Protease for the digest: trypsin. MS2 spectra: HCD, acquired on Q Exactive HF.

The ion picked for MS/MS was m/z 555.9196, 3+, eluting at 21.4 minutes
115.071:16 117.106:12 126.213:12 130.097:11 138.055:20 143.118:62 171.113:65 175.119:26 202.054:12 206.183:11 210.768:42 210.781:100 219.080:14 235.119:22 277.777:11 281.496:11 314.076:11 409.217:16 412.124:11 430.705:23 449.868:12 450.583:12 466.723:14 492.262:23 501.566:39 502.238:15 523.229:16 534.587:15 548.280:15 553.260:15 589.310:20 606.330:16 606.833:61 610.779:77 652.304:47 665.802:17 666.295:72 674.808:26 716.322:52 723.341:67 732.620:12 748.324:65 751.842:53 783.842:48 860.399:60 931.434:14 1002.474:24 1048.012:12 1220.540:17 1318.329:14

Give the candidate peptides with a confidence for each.
- VAM[+15.9949]QW[+31.9898]AAHANEAYR, 90%

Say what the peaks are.
610.779 (y10++) | 666.295 (y11-NH3++) | 723.341 (y6) | 171.113 (b2) | 748.324 (y12++) | 143.118 (a2) | 860.399 (y7) | 751.842 (y13-CH4SO++) | 716.322 (y12-CH4SO++) | 783.842 (y13++) | 652.304 (y5) | 674.808 (y11++) | 175.119 (y1) | 1002.474 (y9) | 430.705 (y7++) | 1220.540 (y10) | 665.802 (y11-H2O++) | 409.217 (y3) | 534.587 (precursor-CH4SO+++) | 931.434 (y8) | 219.080 (int AM[+15.9949])

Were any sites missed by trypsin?
There are none.

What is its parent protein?
Co-chaperone protein HscB homolog (hscB, Q0KCG8), residues 48 to 61.